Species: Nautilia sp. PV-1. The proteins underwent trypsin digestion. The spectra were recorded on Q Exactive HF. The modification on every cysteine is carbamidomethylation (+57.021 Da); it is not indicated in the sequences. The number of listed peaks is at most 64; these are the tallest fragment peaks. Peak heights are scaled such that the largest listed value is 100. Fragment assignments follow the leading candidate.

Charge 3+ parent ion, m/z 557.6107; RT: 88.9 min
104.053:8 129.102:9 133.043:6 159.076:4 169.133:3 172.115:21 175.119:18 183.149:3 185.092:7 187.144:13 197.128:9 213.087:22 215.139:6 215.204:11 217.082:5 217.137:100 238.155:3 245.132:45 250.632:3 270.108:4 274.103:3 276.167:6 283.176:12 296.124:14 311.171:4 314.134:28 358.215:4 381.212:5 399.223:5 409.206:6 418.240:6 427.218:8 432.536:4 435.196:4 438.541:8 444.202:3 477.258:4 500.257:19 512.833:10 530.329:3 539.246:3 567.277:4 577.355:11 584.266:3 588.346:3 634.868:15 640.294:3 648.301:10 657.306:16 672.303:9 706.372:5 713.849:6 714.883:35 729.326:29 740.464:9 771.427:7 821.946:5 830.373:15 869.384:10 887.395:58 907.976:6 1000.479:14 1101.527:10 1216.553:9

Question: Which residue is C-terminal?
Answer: Arginine (R)

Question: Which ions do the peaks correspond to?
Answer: y1 = 175.119 | y2 = 276.167 | y4 = 500.257 | y4^2+ = 250.632 | y6 = 672.303 | y7 = 729.326 | y8 = 830.373 | y9 = 887.395 | y9^2+ = 444.202 | y10 = 1000.479 | y11 = 1101.527 | y12 = 1216.553 | y13^2+ = 657.306 | y13^3+ = 438.541 | y14^2+ = 713.849 | b2 = 245.132 | b3 = 358.215 | y9-18 = 869.384 | y9-18^2+ = 435.196 | y13-18^2+ = 648.301 | a2 = 217.137 | int(GT) = 159.076 | int(PD-28) = 185.092 | int(TL-28) = 187.144 | int(TL-18) = 197.128 | int(PD) = 213.087 | int(TL) = 215.139 | int(DT) = 217.082 | int(PDT-18) = 296.124 | int(PDT) = 314.134 | int(LPDT) = 427.218 | immonium M = 104.053

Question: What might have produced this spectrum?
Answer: MILPDTLGTGGDSHTR
P(correct): 0.99
Other candidates: nothing close